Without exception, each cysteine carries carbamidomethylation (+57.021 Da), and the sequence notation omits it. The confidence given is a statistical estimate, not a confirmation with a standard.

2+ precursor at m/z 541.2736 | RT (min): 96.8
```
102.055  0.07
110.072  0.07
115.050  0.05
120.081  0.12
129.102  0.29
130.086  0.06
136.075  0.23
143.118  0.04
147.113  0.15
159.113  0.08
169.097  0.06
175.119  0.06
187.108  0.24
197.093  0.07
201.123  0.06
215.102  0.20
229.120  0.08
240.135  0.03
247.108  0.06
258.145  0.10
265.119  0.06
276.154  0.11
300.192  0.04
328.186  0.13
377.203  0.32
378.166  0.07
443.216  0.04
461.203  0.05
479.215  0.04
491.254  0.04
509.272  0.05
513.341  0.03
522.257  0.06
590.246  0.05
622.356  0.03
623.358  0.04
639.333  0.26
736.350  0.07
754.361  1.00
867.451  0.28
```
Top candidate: (fo)-SVIDVYTEK
Confidence: 0.85
Mods: formylation on the N-terminus
Chemical formula: C48H76N10O18
Error: -1.2 ppm
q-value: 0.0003
Source protein: 2-oxoglutarate dehydrogenase, mitochondrial (KGD1, P20967)
Organism: Saccharomyces cerevisiae
Precursor neutral mass: 1080.533 Da
Residues whose order the peaks leave open: S1-V2, V5-Y6
Peak identities: y6 (754.361), y3 (377.203), y1-H2O (129.102), y7 (867.451), y5 (639.333), a2 (187.108), imm(Y) (136.075), b2 (215.102), y1 (147.113), b3 (328.186), y2 (276.154), y2-H2O (258.145), ID internal (229.120), y6-H2O (736.350), b2-H2O (197.093), DVY internal (378.166), imm(E) (102.055), y1-NH3 (130.086), y4-H2O (522.257), YT-H2O internal (247.108), YT internal (265.119), ID-CO internal (201.123), b4 (443.216), DVYT internal (479.215), a3 (300.192)

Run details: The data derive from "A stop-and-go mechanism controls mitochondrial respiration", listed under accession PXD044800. The sample was prepared from Saccharomyces cerevisiae. Sample details: material: mitochondria. Digest: trypsin. The spectra were recorded on Orbitrap Exploris 480.